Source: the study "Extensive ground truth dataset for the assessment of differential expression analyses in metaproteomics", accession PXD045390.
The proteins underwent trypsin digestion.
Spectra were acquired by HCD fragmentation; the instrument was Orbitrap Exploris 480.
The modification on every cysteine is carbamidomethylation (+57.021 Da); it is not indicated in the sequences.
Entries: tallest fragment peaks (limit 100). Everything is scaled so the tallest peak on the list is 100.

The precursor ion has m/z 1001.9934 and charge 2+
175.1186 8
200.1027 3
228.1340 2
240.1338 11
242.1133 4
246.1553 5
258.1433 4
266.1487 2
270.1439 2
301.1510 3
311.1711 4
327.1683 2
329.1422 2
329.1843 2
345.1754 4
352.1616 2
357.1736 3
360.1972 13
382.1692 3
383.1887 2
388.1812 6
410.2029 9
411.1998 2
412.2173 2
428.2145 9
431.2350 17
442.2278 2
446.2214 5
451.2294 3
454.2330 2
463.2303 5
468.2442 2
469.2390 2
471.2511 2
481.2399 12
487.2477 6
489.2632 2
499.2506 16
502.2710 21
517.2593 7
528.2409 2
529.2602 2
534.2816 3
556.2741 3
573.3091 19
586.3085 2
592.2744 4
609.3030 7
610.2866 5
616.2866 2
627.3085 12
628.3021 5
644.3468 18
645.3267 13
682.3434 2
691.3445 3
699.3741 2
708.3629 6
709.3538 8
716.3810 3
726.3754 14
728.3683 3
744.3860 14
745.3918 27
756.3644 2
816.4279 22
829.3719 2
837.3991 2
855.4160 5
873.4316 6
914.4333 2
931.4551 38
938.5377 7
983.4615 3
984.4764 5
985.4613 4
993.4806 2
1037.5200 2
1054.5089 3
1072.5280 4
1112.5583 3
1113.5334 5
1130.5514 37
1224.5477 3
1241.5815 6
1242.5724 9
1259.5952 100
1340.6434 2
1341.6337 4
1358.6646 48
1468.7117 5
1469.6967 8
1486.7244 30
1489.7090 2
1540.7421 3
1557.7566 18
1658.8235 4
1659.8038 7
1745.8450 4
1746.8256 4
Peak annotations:
- 175.1186: y1+ +R
- 246.1553: y2+ +A
- 360.1972: y3+ +N
- 431.2350: y4+ +A
- 502.2710: y5+ +A
- 573.3091: y6+ +A
- 644.3468: y7+ +A
- 745.3918: y8+ +T
- 816.4279: y9+ +A
- 931.4551: y10+ +D
- 1130.5514: y12+ +QA
- 1259.5952: y13+ +E
- 1358.6646: y14+ +V
- 1486.7244: y15+ +Q
- 1557.7566: y16+ +A
- 1745.8450: y18+ +ST
- 258.1433: b3+ +GTV
- 345.1754: b4+ +S
- 446.2214: b5+ +T
- 517.2593: b6+ +A
- 744.3860: b8+ +QV
- 873.4316: b9+ +E
- 1072.5280: b11+ +QA
- 728.3683: y8-NH3+
- 914.4333: y10-NH3+
- 985.4613: y11-NH3+
- 1113.5334: y12-NH3+
- 1242.5724: y13-NH3+
- 1340.6434: y14-H2O+
- 1468.7117: y15-H2O+
- 1469.6967: y15-NH3+
- 1540.7421: y16-NH3+
- 240.1338: b3-H2O+
- 327.1683: b4-H2O+
- 428.2145: b5-H2O+
- 499.2506: b6-H2O+
- 627.3085: b7-H2O+
- 726.3754: b8-H2O+
- 855.4160: b9-H2O+
- 1054.5089: b11-H2O+
- 1341.6337: b14-H2O+
- 489.2632: a6+
- 993.4806: prec-NH3++
- 200.1027: int AQ
- 228.1340: int QV
- 301.1510: int TAQ
- 329.1422: int EQA
- 357.1736: int QVE
- 388.1812: int STAQ
ID: GTVSTAQVEQADATAAAANAR, probability 0.99
Modified residues: none; Monoisotopic mass: 2001.9716 Da; Precursor mass error: +0.3 ppm; Explained intensity: 76%; Backbone bonds with an ion: 17 of 20; Precursor neutral mass: 2001.972 Da